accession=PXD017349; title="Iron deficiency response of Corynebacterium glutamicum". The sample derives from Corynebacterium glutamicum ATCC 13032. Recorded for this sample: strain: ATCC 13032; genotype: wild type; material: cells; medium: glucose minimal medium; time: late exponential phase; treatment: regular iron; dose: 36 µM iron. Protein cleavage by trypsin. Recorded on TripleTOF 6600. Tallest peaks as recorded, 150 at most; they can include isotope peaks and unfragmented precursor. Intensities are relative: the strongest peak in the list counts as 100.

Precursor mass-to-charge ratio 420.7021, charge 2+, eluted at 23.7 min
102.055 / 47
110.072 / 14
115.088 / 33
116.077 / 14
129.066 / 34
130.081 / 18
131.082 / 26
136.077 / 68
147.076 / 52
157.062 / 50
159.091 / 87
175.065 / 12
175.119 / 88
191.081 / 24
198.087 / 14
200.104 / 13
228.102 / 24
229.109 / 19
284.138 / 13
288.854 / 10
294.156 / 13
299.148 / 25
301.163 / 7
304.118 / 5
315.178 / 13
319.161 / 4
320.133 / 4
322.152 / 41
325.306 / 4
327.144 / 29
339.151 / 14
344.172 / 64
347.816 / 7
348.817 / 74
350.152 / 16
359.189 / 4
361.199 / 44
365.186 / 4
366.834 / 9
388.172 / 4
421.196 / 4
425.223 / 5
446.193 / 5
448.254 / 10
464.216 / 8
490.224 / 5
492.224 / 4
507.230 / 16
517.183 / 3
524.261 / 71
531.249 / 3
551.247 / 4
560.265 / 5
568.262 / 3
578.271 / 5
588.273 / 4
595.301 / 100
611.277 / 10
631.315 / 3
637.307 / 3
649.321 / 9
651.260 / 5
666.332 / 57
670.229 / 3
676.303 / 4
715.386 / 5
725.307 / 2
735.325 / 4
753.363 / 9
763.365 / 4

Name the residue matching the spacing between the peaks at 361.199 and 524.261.
The two peaks differ by 163.062; this matches tyrosine (Y), residue mass 163.063.

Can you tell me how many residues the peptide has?
7 amino acid residues.

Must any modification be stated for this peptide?
None.

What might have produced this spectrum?
SSAAYWR
Match probability: 99%

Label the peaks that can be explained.
y4+ 595.301, y1+ 175.119, immonium W 159.091, y3+ 524.261, immonium Y 136.077, y2-NH3+ 344.172, y5+ 666.332, a2+ 147.076, b2-H2O+ 157.062, y2+ 361.199, internal YW-CO 322.152, b3-H2O+ 228.102, internal YW 350.152, y3-NH3+ 507.230, y6+ 753.363, y5-NH3+ 649.321, y4-NH3+ 578.271, internal AAYW 492.224

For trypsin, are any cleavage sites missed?
It has none.

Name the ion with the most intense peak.
The peak at m/z 595.301 is the ion y4+, which here means the last 4 residues (AYWR), charge 1+.